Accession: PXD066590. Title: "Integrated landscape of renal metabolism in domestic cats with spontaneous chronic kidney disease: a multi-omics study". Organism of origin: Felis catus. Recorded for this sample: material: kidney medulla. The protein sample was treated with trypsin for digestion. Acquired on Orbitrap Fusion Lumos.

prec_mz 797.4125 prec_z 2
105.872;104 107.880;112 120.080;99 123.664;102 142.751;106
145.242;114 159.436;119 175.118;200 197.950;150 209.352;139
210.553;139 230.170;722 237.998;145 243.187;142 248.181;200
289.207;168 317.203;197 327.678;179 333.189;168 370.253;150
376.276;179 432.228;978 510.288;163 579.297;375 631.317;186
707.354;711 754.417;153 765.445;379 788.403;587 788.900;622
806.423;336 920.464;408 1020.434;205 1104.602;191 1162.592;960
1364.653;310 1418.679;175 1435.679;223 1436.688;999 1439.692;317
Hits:
- [TMT6plex]-SDFQVNLNNASR (prob. 0.99)
Chemical formula: C64[13C]4H109N20[15N]O23; Calculated mass: 1592.8110 Da; Cleavages seen: 8 of 11; Precursor neutral mass: 1592.810 Da
Assigned peaks:
imm F: 120.08
y(1): 175.12
whole tag: 230.17
a(1): 289.21
b(1): 317.20
y(3): 333.19
b(2): 432.23
b(3): 579.30
b(4): 707.35
y(7): 788.40
precursor-NH3²⁺: 788.90
b(5): 806.42
b(6): 920.46
y(10): 1162.59